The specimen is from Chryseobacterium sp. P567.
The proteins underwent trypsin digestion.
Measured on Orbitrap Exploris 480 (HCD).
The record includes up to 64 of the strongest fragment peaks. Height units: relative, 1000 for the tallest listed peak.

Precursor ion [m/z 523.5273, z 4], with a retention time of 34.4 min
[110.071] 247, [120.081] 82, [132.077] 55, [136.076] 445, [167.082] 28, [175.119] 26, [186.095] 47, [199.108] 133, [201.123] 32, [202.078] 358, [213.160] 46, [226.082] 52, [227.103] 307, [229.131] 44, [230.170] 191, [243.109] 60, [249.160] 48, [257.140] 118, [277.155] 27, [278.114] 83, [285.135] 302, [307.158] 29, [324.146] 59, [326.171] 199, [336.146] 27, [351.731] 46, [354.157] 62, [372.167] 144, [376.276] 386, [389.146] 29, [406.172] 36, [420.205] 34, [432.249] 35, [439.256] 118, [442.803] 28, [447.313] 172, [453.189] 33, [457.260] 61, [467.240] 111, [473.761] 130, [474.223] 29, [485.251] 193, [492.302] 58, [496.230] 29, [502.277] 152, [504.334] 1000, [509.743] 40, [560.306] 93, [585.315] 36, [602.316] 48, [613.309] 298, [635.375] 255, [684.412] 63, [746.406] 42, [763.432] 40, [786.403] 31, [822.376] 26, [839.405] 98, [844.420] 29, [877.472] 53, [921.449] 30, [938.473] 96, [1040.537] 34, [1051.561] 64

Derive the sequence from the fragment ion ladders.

The precursor ion at m/z 523.5273 carries charge 4+, so its neutral mass is 2090.080 Da.

Start at 19.018 (water plus a proton) and follow the y series from the C-terminus:
y1 376.276: +357.258 = K(+229.16)
y2 447.313: +71.037 = A
y3 504.334: +57.021 = G
y4 635.375: +131.041 = M
y5 763.432: +128.057 = Q
y6 877.472: +114.040 = N
y7 1040.537: +163.065 = Y
Between the last y ion and the whole peptide (MH+): 1050.55 = a stretch that the mass alone does not identify

b ladder as read from the N-terminus, with a proton (1.007) as the base:
b2 285.135: +284.128 = a gap consistent with F + H
b3 372.167: +87.032 = S
b4 485.251: +113.084 = L/I
b5 613.309: +128.058 = Q
b7 839.405: +226.096 = a gap consistent with E + P
b8 938.473: +99.068 = V
b9 1051.561: +113.088 = L/I

These singly charged ions give only part of the sequence: [284.128 Da]SLQ[226.096 Da]VLYNQMGAK(tmt). I and L are not distinguished.

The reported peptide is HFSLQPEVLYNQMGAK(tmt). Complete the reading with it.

HF weighs 284.127, for the gap of 284.128.
PE weighs 226.095, for the gap of 226.096.
Peptide mass: 2090.082 Da (calculated).

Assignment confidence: 99%
Fragment matches: imm. H (110.071); imm. F (120.081); imm. Y (136.076); int(PE-CO) (199.108); int(SL) (201.123); int(VL) (213.160); int(PE) (227.103); tag ion (230.170); int(NQ) (243.109); int(LY-CO) (249.160); a2 (257.140); int(LY) (277.155); int(YN) (278.114); b2 (285.135); b5++ (307.158); int(PEV) (326.171); b3-H2O (354.157); b3 (372.167); y1 (376.276); int(YNQ) (406.172); b7++ (420.205); int(PEVL) (439.256); y2 (447.313); b4-H2O (467.240); b4 (485.251); y3 (504.334); a5 (585.315); int(PEVLY) (602.316); b5 (613.309); y4 (635.375); y5-NH3 (746.406); y5 (763.432); b7-NH3 (822.376); b7 (839.405); y6 (877.472); b8-NH3 (921.449); b8 (938.473); y7 (1040.537); b9 (1051.561)